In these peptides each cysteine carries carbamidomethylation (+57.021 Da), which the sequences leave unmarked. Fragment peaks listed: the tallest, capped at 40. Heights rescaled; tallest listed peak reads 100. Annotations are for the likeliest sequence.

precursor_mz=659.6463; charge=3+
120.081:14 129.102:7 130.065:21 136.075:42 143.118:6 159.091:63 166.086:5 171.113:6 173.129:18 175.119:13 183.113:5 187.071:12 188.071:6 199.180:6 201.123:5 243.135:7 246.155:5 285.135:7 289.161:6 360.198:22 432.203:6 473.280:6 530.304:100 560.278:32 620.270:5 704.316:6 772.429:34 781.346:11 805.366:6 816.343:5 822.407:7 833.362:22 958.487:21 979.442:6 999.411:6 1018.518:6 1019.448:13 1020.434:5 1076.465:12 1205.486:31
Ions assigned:
175.119  y1
289.161  y2
360.198  y3
473.280  y4
530.304  y5
772.429  y7
958.487  y9
285.135  b2
432.203  b3
704.316  b6
833.362  b7
1019.448  b8
1076.465  b9
1205.486  b10
816.343  b7-NH3
805.366  a7
143.118  int. GI-CO
171.113  int. GI
187.071  int. GE
243.135  int. EL
120.081  immonium F
159.091  immonium W
Assignment: FHFQGSEWGELEGIANR, firm
PTMs: none
Elemental formula: C89H125N25O27
Calculated monoisotopic mass: 1975.9177 Da
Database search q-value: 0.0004
Order taken from the database: F1-H2, Q4-S6, L11-E12

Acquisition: The enzyme used for digestion was trypsin. MS2 spectra: HCD, acquired on Q Exactive.